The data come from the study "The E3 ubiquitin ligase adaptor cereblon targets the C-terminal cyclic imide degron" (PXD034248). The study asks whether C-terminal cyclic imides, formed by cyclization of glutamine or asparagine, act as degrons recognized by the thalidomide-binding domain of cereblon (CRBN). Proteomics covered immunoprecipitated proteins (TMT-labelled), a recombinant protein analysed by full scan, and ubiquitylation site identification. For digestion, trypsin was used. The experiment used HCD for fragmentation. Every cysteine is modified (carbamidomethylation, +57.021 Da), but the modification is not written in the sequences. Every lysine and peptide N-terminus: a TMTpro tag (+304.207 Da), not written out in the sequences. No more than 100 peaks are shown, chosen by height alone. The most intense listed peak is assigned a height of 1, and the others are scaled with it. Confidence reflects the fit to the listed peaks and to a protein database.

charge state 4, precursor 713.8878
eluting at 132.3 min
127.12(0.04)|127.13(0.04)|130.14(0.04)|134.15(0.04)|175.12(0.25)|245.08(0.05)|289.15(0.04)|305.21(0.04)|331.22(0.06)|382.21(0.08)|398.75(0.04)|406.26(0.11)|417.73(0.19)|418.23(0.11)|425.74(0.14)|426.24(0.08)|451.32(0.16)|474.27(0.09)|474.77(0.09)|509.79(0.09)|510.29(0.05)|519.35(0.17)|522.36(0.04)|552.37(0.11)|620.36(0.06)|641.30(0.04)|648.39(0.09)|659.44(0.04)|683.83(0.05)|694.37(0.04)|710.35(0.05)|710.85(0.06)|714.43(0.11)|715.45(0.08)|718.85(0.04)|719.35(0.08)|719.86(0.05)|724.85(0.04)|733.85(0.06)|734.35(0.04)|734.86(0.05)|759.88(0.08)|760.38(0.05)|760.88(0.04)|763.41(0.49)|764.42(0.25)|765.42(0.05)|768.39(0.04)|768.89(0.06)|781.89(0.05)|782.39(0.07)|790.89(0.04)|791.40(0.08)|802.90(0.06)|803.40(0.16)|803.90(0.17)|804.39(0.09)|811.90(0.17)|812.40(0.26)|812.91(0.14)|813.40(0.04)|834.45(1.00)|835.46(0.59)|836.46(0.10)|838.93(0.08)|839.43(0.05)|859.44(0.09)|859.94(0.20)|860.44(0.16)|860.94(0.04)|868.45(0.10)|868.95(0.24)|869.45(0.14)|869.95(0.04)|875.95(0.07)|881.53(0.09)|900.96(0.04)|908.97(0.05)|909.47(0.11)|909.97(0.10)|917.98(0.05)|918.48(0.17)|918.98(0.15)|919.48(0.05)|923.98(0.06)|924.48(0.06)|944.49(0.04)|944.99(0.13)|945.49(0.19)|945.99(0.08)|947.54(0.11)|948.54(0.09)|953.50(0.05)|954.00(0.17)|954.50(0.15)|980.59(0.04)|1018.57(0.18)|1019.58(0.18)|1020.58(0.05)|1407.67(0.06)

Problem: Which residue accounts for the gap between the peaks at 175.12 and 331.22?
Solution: Delta = 156.10; match: arginine (R) (residue mass 156.10).

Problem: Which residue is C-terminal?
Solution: Residue: arginine (R).

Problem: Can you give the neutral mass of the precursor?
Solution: In daltons, 2851.522, from (m/z − 1.00728) × 4.

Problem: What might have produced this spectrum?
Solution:
  TIEDAIAVLSVAEEAADRHPERR [very strong]

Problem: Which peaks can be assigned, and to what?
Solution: reporter ion (127.12), reporter ion (127.13), reporter ion (130.14), reporter ion (134.15), y1 (175.12), int ED (245.08), intact tag (305.21), y2 (331.22), b1 (406.26), y6++ (425.74), y6++ M+1 (426.24), b2 (519.35), b3 (648.39), y5 (694.37), y12++ (718.85), b4 (763.41), b4 M+1 (764.42), b4 M+2 (765.42), y13++ (768.39), y13++ M+1 (768.89), y14-H2O++ (802.90), y14++ (811.90), y14++ M+1 (812.40), y14++ M+2 (812.91), y14++ M+3 (813.40), b5 (834.45), b5 M+1 (835.46), b5 M+2 (836.46), y15-H2O++ (859.44), y15-NH3++ (859.94), y15-NH3++ M+1 (860.44), y15-NH3++ M+2 (860.94), y15++ (868.45), y16-H2O++ (908.97), y16-NH3++ (909.47), y16-NH3++ M+1 (909.97), y16++ (917.98), y17-H2O++ (944.49), y17-NH3++ (944.99), y17-NH3++ M+1 (945.49), y17-NH3++ M+2 (945.99), b6 (947.54), b6 M+1 (948.54), y17++ (953.50), b7 (1018.57), b7 M+1 (1019.58), b7 M+2 (1020.58)

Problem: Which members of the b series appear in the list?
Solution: b1, b2, b3, b4, b5, b6 and b7.